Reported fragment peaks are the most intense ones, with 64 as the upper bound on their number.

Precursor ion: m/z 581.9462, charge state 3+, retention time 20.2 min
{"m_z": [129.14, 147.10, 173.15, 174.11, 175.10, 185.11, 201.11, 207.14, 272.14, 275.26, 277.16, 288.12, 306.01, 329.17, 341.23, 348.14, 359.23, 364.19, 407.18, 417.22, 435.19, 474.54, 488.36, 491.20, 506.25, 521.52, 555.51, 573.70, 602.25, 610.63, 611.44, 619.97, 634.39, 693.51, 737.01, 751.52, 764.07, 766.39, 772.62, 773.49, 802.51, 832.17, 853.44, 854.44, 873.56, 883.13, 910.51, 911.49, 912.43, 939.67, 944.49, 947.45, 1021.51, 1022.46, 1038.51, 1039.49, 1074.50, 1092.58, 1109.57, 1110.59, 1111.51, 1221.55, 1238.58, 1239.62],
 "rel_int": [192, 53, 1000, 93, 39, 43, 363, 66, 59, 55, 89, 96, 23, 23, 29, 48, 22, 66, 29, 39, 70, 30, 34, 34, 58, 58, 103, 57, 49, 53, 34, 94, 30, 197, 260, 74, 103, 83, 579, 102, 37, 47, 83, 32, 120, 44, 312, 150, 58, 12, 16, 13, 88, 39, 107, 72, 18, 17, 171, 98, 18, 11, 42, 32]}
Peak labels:
147.10	y1 +K
275.26	y2 +K
766.39	y7
853.44	y8 +S
910.51	y9 +G
1038.51	y10 +Q
1109.57	y11 +A
555.51	y11^2
1238.58	y12 +E
619.97	y12^2
693.51	y13^2 +F
737.01	y14^2 +S
772.62	y15^2 +A
201.11	b2 +SL
272.14	b3 +A
359.23	b4 +S
506.25	b5 +F
129.14	y1-H2O
1021.51	y10-NH3
341.23	b4-H2O
488.36	b5-H2O
173.15	a2
854.44	y8+i
911.49	y9+i
1022.46	y10-NH3+i
1039.49	y10+i
1110.59	y11+i
1239.62	y12+i
Best hit: SLASFEAQGSGMSSEKK
Reliability: very high, 99%
PTMs: none | Molecular formula: C72H118N20O28S | Precursor mass error: +1.3 ppm | Explained intensity: 71% | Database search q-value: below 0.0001 | Species: Mus musculus | Neutral mass: 1742.817 Da | Stretches of unproven order: S1-L2, G11-E15

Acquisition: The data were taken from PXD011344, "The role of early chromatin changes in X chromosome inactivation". This one is from Mus musculus. Conditions of this sample: strain: TX1072 female embryonic stem cell line or derived clone; material: embryonic stem cell nuclear extract; extract: anti-FLAG immunoprecipitation, on-bead digest. The protein sample was treated with trypsin for digestion. Measured on Orbitrap Fusion (HCD). Fragment tolerance: 0.5 m/z.